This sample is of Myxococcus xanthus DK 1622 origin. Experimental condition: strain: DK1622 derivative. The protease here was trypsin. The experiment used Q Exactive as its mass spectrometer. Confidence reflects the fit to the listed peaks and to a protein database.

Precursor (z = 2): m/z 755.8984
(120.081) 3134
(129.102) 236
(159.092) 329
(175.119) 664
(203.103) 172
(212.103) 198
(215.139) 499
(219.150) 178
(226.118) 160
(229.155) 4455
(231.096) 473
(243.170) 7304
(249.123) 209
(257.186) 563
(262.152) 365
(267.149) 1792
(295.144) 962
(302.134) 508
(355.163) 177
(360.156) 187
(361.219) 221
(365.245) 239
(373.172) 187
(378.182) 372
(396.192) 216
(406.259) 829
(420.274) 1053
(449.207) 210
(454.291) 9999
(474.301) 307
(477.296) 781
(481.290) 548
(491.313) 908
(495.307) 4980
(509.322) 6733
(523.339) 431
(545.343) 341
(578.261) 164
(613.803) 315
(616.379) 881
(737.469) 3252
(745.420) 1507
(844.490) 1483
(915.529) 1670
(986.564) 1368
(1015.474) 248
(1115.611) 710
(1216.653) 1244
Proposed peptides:
  FFTEAAVEAALVSR, probability 0.99
PTMs: none
Theoretical neutral mass: 1509.7827 Da
Mass error: -0.3 ppm
Explained intensity: 29%
From protein: Xanthine dehydrogenase family protein molybdopterin-binding subunit (HNV28_02390, A0A7Y4MPC0)
Residues: 395-408
Taxon: Myxococcus xanthus
Observed mass: 1509.782 Da
Residues the ladder does not order: none
Assigned peaks: {"120.081": "immonium F", "175.119": "y1", "262.152": "y2", "267.149": "a2", "295.144": "b2", "302.134": "int TEA", "361.219": "y3", "373.172": "int TEAA", "378.182": "b3-H2O", "396.192": "b3", "449.207": "int FTEA", "474.301": "y4", "545.343": "y5", "578.261": "b5-H2O", "616.379": "y6", "745.420": "y7", "844.490": "y8", "915.529": "y9", "986.564": "y10", "1115.611": "y11", "1216.653": "y12"}